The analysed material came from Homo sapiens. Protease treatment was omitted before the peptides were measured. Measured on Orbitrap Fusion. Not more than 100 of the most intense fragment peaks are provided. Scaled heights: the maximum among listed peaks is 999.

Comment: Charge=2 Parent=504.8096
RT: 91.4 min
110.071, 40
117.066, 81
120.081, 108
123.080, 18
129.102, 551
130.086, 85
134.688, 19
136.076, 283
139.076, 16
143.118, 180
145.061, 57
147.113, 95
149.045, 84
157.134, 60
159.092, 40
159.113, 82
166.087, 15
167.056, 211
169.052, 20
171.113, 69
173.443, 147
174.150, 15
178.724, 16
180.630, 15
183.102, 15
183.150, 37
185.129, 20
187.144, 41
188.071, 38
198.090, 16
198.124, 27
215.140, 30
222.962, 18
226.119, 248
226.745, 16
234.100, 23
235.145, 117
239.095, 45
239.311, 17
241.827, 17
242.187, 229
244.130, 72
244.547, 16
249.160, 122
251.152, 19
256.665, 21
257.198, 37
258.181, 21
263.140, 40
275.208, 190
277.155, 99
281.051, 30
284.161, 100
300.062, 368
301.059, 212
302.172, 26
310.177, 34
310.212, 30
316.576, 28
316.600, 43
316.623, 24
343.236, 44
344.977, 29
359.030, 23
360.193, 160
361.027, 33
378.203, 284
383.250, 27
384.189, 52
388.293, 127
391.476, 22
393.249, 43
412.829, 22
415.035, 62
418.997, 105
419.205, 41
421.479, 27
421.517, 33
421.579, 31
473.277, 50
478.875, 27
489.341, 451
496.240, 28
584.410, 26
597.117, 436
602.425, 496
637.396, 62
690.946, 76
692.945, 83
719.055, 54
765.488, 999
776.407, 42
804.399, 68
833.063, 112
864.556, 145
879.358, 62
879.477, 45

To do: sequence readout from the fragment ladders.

The 2+ precursor ion, m/z 504.8096, has neutral mass 1007.605 Da.

y series, C-terminal residue first, counted from water plus a proton (19.018):
y1 147.113: +128.095 = K
y2 275.208: +128.095 = K
y3 388.293: +113.085 = L/I
y4 489.341: +101.048 = T
y5 602.425: +113.084 = L/I
y6 765.488: +163.063 = Y
y7 864.556: +99.068 = V
Subtract the last y ion from the whole peptide (MH+): 144.06 = a gap (could be G + S, in either order)

b-ion ladder, read starting at the N-terminus, from a single proton (1.007):
b2 145.061: +144.054 = a gap (could be G + S, in either order)
b3 244.130: +99.069 = V

Partial sequence: <gap 144.054>VYLTLKK. Each L may be isoleucine.

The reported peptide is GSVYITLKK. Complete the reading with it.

GS weighs 144.053, for the gap of 144.054.
Total: 1007.602 Da calculated, 1007.605 Da from the precursor.

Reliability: 0.99
Fragment assignments: 765.488 (y6), 129.102 (y1-H2O), 602.425 (y5), 489.341 (y4), 378.203 (int. YIT), 136.076 (imm(Y)), 226.119 (b3-H2O), 275.208 (y2), 360.193 (int. YIT-H2O), 864.556 (y7), 388.293 (y3), 147.113 (y1), 130.086 (y1-NH3), 117.066 (a2), 244.130 (b3), 145.061 (b2), 343.236 (int. TLK), 257.198 (y2-H2O), 383.250 (y6(2+)), 584.410 (y5-H2O), 258.181 (y2-NH3)